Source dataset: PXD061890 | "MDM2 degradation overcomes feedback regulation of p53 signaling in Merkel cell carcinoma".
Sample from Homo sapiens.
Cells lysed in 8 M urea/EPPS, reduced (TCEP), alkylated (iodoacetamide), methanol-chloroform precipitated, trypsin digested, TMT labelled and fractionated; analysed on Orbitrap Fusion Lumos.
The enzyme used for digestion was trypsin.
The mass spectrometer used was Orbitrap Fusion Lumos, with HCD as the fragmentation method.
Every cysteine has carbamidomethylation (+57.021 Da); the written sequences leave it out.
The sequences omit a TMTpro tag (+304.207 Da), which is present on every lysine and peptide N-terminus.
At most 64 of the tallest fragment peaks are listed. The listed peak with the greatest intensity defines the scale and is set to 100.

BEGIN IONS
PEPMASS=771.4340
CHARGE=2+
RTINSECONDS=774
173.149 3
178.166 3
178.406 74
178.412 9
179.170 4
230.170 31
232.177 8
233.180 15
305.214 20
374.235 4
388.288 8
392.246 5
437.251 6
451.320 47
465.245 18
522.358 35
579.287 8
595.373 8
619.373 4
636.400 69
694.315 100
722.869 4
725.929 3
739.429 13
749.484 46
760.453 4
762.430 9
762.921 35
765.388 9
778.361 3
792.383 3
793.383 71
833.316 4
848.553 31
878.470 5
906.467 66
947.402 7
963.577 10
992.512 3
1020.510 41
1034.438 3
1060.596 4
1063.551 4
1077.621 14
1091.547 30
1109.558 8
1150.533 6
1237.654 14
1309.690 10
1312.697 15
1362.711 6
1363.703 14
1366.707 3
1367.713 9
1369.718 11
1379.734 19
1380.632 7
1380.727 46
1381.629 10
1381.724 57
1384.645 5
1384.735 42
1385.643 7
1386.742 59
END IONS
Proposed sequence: CNDVINAK
Certainty: 99%
Mods: only the fixed ones
Formula: C53[13C]14H114N14[15N]4O20S
Theoretical neutral mass: 1540.8529 Da
Mass error: +0.4 ppm
Matched intensity: 55%
Residues the ladder does not order: none
Labelled peaks: 451.320 is y1, 522.358 is y2, 636.400 is y3, 749.484 is y4, 848.553 is y5, 963.577 is y6, 1077.621 is y7, 465.245 is b1, 579.287 is b2, 694.315 is b3, 793.383 is b4, 906.467 is b5, 1020.510 is b6, 1091.547 is b7, 619.373 is y3-17, 1060.596 is y7-17, 437.251 is a1, 765.388 is a4, 878.470 is a5, 992.512 is a6, 1063.551 is a7, 762.430 is precursor-18^2+, 762.921 is precursor-17^2+, 305.214 is tag ion